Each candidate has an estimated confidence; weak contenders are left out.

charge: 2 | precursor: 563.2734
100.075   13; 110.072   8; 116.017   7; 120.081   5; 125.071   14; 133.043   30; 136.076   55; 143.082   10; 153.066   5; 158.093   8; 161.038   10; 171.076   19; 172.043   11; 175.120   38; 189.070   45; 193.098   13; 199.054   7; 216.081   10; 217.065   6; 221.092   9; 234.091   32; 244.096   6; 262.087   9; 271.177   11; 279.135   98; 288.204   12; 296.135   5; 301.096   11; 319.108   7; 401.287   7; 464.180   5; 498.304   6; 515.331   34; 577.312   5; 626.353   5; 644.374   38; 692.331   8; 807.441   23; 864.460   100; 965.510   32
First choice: C[+57.0215]TGYENILR - 99%
Mods: carbamidomethylation on C1
Molecular formula: C47H76N14O16S
Mass error: +3.4 ppm
Intensity explained: 62%
Bonds covered: 8 of 8
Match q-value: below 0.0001
Protein: 2Fe-2S ferredoxin-type domain-containing protein (HMPREF9195_01262, A0AA87NM43)
Protein positions: 138-146
Precursor neutral mass: 1124.532 Da
Interpreted peaks: a1 = 133.043, immonium Y = 136.076, y1-NH3 = 158.093, y1 = 175.120, internal-GY-CO = 193.098, internal-GY = 221.092, a2 = 234.091, b2 = 262.087, y2-NH3 = 271.177, y2 = 288.204, b3-H2O = 301.096, b3 = 319.108, y3 = 401.287, internal-GYEN = 464.180, y4-NH3 = 498.304, y4 = 515.331, y5 = 644.374, y6 = 807.441, y7 = 864.460, y8 = 965.510

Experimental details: Digestion was done with trypsin. Instrument used: Q Exactive.